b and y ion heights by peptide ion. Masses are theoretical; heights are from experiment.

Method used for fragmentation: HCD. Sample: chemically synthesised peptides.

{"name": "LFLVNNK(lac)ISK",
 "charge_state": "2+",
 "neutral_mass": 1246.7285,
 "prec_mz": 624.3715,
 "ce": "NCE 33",
 "peaks": [[147.11,20,"y1"],[234.14,17,"y2"],[261.16,100,"b2"],[347.23,9,"y3"],[374.24,22,"b3"],[494.30,4,"y8++"],[547.34,8,"y4"],[567.83,5,"y9++"],[661.39,16,"y5"],[775.43,90,"y6"],[874.50,89,"y7"],[987.58,100,"y8"],[1134.65,16,"y9"]]}

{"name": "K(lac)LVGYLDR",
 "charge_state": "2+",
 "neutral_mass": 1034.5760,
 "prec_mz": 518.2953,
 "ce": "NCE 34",
 "peaks": [[175.12,22,"y1"],[290.15,2,"y2"],[314.21,19,"b2"],[403.23,5,"y3"],[413.28,10,"b3"],[566.29,6,"y4"],[623.31,53,"y5"],[722.38,100,"y6"],[835.47,27,"y7"]]}

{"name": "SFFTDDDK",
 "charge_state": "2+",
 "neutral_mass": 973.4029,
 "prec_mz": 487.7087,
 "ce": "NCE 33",
 "peaks": [[147.11,20,"y1"],[235.11,30,"b2"],[262.14,49,"y2"],[377.17,31,"y3"],[492.19,32,"y4"],[593.24,56,"y5"],[740.31,100,"y6"],[887.38,2,"y7"]]}

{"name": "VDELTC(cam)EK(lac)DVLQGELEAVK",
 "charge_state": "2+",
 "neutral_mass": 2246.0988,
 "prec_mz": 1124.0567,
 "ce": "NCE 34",
 "peaks": [[147.11,34,"y1"],[215.10,72,"b2"],[317.22,58,"y3"],[344.15,100,"b3"],[446.26,31,"y4"],[559.34,37,"y5"],[745.41,67,"y7"],[873.47,33,"y8"],[986.55,73,"y9"],[1200.65,50,"y11"],[1400.76,39,"y12"],[1529.81,27,"y13"]]}

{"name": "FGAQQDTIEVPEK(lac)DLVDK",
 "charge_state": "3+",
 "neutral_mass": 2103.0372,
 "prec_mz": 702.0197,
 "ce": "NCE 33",
 "peaks": [[147.11,11,"y1"],[205.10,5,"b2"],[262.14,17,"y2"],[276.13,4,"b3"],[361.21,4,"y3"],[404.19,8,"b4"],[474.29,10,"y4"],[508.27,65,"y8++"],[532.25,6,"b5"],[557.80,5,"y9++"],[589.32,8,"y5"],[647.28,9,"b6"],[748.33,19,"b7"],[789.44,20,"y6"],[861.41,12,"b8"],[918.48,11,"y7"],[990.45,13,"b9"],[1015.53,100,"y8"],[1089.52,3,"b10"],[1114.60,8,"y9"],[1243.64,5,"y10"]]}

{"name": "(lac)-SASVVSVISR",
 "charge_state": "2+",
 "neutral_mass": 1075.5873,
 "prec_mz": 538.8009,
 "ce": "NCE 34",
 "peaks": [[160.06,6,"b1"],[175.12,95,"y1"],[231.10,14,"b2"],[262.15,8,"y2"],[318.13,14,"b3"],[375.24,10,"y3"],[417.20,11,"b4"],[474.30,10,"y4"],[561.34,55,"y5"],[660.40,100,"y6"],[759.47,27,"y7"],[846.50,26,"y8"],[917.54,4,"y9"]]}

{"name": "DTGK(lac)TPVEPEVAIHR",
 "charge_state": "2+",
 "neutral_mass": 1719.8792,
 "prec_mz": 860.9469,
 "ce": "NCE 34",
 "peaks": [[175.12,8,"y1"],[217.08,8,"b2"],[312.18,6,"y2"],[411.24,2,"y7++"],[425.26,4,"y3"],[474.22,11,"b4"],[475.76,1,"y8++"],[496.30,7,"y4"],[573.82,5,"y10++"],[575.27,9,"b5"],[595.37,6,"y5"],[624.34,2,"y11++"],[724.40,1,"y12++"],[724.41,1,"y6"],[771.39,1,"b7"],[821.46,49,"y7"],[950.51,18,"y8"],[1049.57,7,"y9"],[1146.63,100,"y10"],[1247.67,23,"y11"]]}